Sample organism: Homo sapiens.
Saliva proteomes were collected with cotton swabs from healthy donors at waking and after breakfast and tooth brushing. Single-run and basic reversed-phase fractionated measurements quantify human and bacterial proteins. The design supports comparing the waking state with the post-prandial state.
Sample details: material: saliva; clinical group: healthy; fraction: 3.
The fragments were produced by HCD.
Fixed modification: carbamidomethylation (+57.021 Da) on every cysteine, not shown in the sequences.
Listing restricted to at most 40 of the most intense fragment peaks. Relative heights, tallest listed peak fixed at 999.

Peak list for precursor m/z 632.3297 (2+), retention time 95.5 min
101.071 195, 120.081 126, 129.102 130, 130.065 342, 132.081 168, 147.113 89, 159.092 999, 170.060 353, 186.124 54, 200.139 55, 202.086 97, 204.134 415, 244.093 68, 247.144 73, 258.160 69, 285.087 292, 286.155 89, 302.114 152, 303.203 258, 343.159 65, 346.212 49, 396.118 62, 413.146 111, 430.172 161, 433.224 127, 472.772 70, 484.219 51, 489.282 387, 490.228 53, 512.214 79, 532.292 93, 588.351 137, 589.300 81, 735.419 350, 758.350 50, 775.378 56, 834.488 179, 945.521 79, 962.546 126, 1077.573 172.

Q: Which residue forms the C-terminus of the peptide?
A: Lysine (K)

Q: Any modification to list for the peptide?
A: No, there is none to report.

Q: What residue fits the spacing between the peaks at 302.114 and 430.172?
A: The gap is 128.058, which matches glutamine (Q), residue mass 128.059.

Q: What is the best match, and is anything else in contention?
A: WDQVFVWVGK
Confidence in the match: 0.99
Close rivals: nothing close

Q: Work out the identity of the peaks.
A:
159.09 Imm-W
204.13 y2
489.28 y4
735.42 y6
303.20 y3
101.07 Imm-Q
834.49 y7
1077.57 y9
430.17 b3
302.11 b2
588.35 y5
129.10 y1-H2O
433.22 internal-FVW
120.08 Imm-F
962.55 y8
413.15 b3-NH3
532.29 internal-VFVW
286.16 internal-VW
147.11 y1
512.21 b4-NH3
945.52 y8-NH3
247.14 internal-VF
258.16 internal-VW-CO
244.09 internal-DQ
343.16 internal-DQV
775.38 b6
186.12 y2-H2O
490.23 internal-DQVF
758.35 b6-NH3
346.21 internal-VFV

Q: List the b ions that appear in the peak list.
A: b2, b3 and b6.

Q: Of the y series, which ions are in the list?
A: y1, y2, y3, y4, y5, y6, y7, y8 and y9.